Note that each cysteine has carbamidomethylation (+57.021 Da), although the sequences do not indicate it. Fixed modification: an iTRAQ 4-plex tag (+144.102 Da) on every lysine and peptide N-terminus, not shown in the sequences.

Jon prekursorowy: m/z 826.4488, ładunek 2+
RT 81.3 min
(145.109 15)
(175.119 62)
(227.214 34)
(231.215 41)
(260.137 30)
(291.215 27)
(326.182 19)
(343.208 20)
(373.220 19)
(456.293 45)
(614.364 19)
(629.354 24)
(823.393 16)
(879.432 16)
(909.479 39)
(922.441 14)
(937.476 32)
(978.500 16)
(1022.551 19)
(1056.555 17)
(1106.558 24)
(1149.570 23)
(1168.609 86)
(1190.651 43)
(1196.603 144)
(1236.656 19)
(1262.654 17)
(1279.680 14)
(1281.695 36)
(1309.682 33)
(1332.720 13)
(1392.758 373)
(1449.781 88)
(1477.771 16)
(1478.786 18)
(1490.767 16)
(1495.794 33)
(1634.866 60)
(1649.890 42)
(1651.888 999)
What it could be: {"DILQVGQFEIPAR + a sodium ion in place of a proton (+21.982 Da) (site open)": "90%"}
Fragment matches: tag ion at 145.109; y1+ at 175.119; b1+ at 260.137; y3-NH3+ at 326.182; y3+ at 343.208; b2+ at 373.220; y4+ at 456.293; b4+ at 614.364; y8-NH3+ at 922.441; y10-NH3+ at 1149.570; a9+ at 1168.609; b9+ at 1196.603; y11-NH3+ at 1262.654; y11+ at 1279.680; a10+ at 1281.695; b10+ at 1309.682; y12+ at 1392.758; a12+ at 1449.781; b12+ at 1477.771; b12+ iso1 at 1478.786; prec+ at 1651.888

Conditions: The biological source of the sample is Neisseria gonorrhoeae. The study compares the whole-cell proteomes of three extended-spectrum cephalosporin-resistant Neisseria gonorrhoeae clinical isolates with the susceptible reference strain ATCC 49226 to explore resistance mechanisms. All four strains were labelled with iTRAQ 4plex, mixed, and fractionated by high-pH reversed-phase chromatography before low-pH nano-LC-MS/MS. The sample: material: cells; medium: GC agar; time: 20 h growth; extract: whole-cell lysate, tryptic peptides; itraq channels: reference strain ATCC 49226 (114) and three cephalosporin-resistant clinical isolates (115, 116, 117). Protein cleavage by trypsin. Measured on Q Exactive.